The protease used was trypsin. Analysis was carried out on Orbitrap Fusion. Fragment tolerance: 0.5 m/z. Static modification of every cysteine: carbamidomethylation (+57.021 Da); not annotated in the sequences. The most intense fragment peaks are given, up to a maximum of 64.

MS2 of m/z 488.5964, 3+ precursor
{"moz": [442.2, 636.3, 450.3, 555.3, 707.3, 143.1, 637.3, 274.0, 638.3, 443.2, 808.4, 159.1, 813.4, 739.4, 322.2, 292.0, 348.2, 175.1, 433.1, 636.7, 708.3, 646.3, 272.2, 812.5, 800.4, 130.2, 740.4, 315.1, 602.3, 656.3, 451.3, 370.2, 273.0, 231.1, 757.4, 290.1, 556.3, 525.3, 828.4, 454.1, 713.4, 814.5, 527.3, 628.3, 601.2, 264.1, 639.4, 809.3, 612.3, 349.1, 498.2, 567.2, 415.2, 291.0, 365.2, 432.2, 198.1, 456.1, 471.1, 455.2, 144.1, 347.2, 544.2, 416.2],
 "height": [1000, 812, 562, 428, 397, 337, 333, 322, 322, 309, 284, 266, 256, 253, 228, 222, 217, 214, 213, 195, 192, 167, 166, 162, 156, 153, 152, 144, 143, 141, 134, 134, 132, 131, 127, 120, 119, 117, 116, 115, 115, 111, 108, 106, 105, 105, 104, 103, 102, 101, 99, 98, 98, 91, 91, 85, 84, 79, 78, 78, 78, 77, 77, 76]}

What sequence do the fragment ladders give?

The precursor's neutral mass is 1462.767 Da, given m/z 488.5964 and charge 3+.

The y series goes from the C-terminus, and its starting value is water plus a proton (19.018):
y1 175.1: +156.1 = R
y2 322.2: +147.1 = F
y3 450.3: +128.1 = K/Q
y4 636.3: +186.0 = W
y5 707.3: +71.0 = A
y6 808.4: +101.1 = T
From the last y ion to the whole peptide (MH+): 655.4 = a gap of unknown composition

b series, N-terminal end first, starting from the mass of a proton (1.007):
b? 442.2: +441.2 = a gap of unknown composition
b? 555.3: +113.1 = L/I
b? 656.3: +101.0 = T
b? 757.4: +101.1 = T
b? 828.4: +71.0 = A

Putting the steps together: <441.2>LTTAW(K/Q)FR. This is not a full sequence. L is written for L/I.

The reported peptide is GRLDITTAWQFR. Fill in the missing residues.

GRLD accounts for the 441.2 gap (calc. 441.234).
Its calculated mass is 1462.768 Da, and the precursor gives 1462.767.

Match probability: 99%
Matched peaks: [(442.2, "b4"), (636.3, "y4"), (450.3, "y3"), (555.3, "b5"), (707.3, "y5"), (443.2, "b4 isotope"), (808.4, "y6"), (159.1, "W immonium"), (739.4, "b7-H2O"), (322.2, "y2"), (175.1, "y1"), (708.3, "y5 isotope"), (740.4, "b7-H2O isotope"), (656.3, "b6"), (451.3, "y3 isotope"), (370.2, "b7-H2O++"), (757.4, "b7"), (556.3, "b5 isotope"), (828.4, "b8"), (809.3, "y6 isotope"), (415.2, "b8++"), (432.2, "y3-H2O")]